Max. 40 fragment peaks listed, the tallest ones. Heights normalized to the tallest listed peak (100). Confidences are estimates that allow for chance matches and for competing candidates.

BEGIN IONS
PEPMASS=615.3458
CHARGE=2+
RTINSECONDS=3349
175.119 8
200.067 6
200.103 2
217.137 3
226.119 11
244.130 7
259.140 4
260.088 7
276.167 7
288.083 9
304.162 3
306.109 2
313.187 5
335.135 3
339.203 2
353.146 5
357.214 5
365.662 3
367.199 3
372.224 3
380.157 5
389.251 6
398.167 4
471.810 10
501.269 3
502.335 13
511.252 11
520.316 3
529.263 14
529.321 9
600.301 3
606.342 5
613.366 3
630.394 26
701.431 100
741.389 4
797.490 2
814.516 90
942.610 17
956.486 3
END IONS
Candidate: (+57.02)-DDKLAQLITR 0.90
Modifications: carbamidomethylation on the N-terminus
Molecular formula: C52H92N16O18
Residues the ladder does not order: none
Peak assignments: 175.119 is y1, 200.103 is int AQ, 244.130 is int DK, 259.140 is y2-NH3, 260.088 is a2, 276.167 is y2, 288.083 is b2, 313.187 is int LAQ, 357.214 is int DKL, 372.224 is y3-NH3, 389.251 is y3, 398.167 is b3-H2O, 471.810 is y8 2+, 501.269 is a4, 502.335 is y4, 511.252 is b4-H2O, 520.316 is y9-H2O 2+, 529.263 is b4, 529.321 is y9 2+, 600.301 is b5, 606.342 is precursor-H2O 2+, 613.366 is y5-NH3, 630.394 is y5, 701.431 is y6, 797.490 is y7-NH3, 814.516 is y7, 942.610 is y8

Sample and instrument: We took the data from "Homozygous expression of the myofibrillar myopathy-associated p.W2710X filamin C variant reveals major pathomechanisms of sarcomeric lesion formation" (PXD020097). Origin (species): Mus musculus. Conditions of this sample: material: soleus muscle fiber sarcoplasm, laser-microdissected; extract: tryptic digest. Enzyme: trypsin. These spectra were measured on Q Exactive.